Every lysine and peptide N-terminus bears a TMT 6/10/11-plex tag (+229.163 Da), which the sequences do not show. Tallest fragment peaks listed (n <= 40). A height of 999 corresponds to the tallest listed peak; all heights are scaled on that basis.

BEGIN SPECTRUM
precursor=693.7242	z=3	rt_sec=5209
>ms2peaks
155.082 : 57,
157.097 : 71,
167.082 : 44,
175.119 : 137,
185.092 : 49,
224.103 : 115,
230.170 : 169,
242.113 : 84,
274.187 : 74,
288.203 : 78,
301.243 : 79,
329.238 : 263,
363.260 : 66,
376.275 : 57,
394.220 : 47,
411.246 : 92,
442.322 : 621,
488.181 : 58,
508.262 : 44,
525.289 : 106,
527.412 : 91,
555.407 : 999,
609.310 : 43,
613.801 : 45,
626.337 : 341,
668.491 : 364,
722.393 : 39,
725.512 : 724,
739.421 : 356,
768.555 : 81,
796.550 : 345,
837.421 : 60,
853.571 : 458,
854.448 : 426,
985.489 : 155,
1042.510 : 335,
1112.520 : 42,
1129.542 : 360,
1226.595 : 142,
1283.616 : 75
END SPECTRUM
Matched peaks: 175.119 [y1] | 274.187 [y2] | 411.246 [y3] | 525.289 [y4] | 626.337 [y5] | 739.421 [y6] | 854.448 [y7] | 985.489 [y8] | 1042.510 [y9] | 1129.542 [y10] | 1226.595 [y11] | 613.801 [y11^2] | 1283.616 [y12] | 329.238 [b1] | 442.322 [b2] | 555.407 [b3] | 668.491 [b4] | 725.512 [b5] | 796.550 [b6] | 853.571 [b7] | 394.220 [y3-NH3] | 508.262 [y4-NH3] | 609.310 [y5-NH3] | 722.393 [y6-NH3] | 837.421 [y7-NH3] | 1112.520 [y10-NH3] | 301.243 [a1] | 527.412 [a3] | 768.555 [a6] | 155.082 [internal GP] | 157.097 [internal PS-CO] | 167.082 [internal PS-H2O] | 185.092 [internal PS] | 224.103 [internal GPS-H2O] | 242.113 [internal GPS] | 488.181 [internal PSGMD] | 230.170 [whole tag]
Putative peptide: VLIIGAGPSGMDITNHVR
Chance of being right: 0.99
Theoretical neutral mass: 2078.1509 Da | Intensity explained: 97% | Cleavages seen: 17 of 17 | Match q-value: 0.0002

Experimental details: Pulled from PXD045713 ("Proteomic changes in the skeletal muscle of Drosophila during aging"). The sample was obtained from Drosophila melanogaster. Sample details: run type: fraction series; strain: w1118; material: thorax (skeletal muscle), male; mixed conditions: age 1 week and 8 weeks; fraction: 14. Enzyme used for proteolysis: trypsin. The instrument in this experiment was Orbitrap Fusion; ions were fragmented by HCD.